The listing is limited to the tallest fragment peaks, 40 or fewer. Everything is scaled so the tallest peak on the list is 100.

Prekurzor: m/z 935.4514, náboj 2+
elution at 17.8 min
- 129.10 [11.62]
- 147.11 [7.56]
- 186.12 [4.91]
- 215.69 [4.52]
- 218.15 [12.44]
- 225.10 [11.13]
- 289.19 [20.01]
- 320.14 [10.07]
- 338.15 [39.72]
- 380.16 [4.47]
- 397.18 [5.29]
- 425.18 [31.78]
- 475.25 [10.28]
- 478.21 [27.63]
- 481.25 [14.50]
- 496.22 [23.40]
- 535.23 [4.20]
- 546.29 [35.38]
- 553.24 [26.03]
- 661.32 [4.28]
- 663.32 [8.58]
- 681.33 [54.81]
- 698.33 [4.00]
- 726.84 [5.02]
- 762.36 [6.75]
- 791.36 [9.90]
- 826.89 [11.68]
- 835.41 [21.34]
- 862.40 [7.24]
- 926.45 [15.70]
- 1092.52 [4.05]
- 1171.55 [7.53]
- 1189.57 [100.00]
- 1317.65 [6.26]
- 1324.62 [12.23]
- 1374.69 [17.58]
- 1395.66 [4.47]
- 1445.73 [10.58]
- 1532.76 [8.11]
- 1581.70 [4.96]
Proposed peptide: AEHSAGKPTAGTTDAGEAAK - firm, 99%
Formula: C76H124N24O31
Calculated monoisotopic mass: 1868.8864 Da
Precursor error: +1.0 ppm
Share of listed intensity explained: 96%
Bond coverage: 15 of 19
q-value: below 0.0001
Source protein: MAP7 domain-containing protein 2 (Map7d2, A2AG50)
Location: 432-451
Neutral mass: 1868.888 Da
Identified fragments:
| m/z | ion |
|---|---|
| 129.10 | y1-H2O |
| 147.11 | y1 |
| 186.12 | internal GK |
| 218.15 | y2 |
| 225.10 | internal HS |
| 289.19 | y3 |
| 320.14 | b3-H2O |
| 338.15 | b3 |
| 397.18 | a4 |
| 425.18 | b4 |
| 475.25 | y5 |
| 478.21 | b5-H2O |
| 496.22 | b5 |
| 535.23 | b6-H2O |
| 546.29 | y6 |
| 553.24 | b6 |
| 661.32 | y7 |
| 663.32 | b7-H2O |
| 681.33 | b7 |
| 698.33 | b15++ |
| 726.84 | b16++ |
| 762.36 | y8 |
| 791.36 | b17++ |
| 826.89 | b18++ |
| 835.41 | y18++ |
| 862.40 | b19++ |
| 926.45 | parent-H2O++ |
| 1092.52 | y12 |
| 1171.55 | y13-H2O |
| 1189.57 | y13 |
| 1317.65 | y14 |
| 1324.62 | b14 |
| 1374.69 | y15 |
| 1395.66 | b15 |
| 1445.73 | y16 |
| 1532.76 | y17 |
| 1581.70 | b17 |

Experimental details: This sample is of Mus musculus origin. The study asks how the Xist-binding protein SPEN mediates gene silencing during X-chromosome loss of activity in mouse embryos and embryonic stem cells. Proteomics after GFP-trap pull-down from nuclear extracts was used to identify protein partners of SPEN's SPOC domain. Conditions of this sample: material: nuclear extract; extract: GFP-trap immunoprecipitate. Digestion enzyme: trypsin. MS instrument: Q Exactive HF-X | fragmentation: HCD.